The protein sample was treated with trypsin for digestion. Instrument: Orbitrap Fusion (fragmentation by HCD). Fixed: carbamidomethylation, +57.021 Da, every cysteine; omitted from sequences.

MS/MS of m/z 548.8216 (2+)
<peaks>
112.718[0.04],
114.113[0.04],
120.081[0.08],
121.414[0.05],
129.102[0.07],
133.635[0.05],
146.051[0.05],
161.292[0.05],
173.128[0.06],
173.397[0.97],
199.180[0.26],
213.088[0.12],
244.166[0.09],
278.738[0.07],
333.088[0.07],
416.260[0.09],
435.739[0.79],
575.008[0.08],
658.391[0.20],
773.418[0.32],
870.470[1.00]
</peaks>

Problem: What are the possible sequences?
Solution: LLPDELLQR (almost certain)

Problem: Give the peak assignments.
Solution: 416.26 y3+ +LQR; 658.39 y5+ +EL; 773.42 y6+ +D; 870.47 y7+ +P; 435.74 y7++; 199.18 a2+; 213.09 int(PD)

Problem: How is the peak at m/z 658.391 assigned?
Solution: The ion observed at m/z 658.391 is y5+. It represents the last 5 residues (ELLQR), charge 1+.

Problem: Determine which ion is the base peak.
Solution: At m/z 870.470: y7+, corresponding to the last 7 residues (PDELLQR), charge 1+.

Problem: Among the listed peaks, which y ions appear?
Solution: y3, y5, y6 and y7.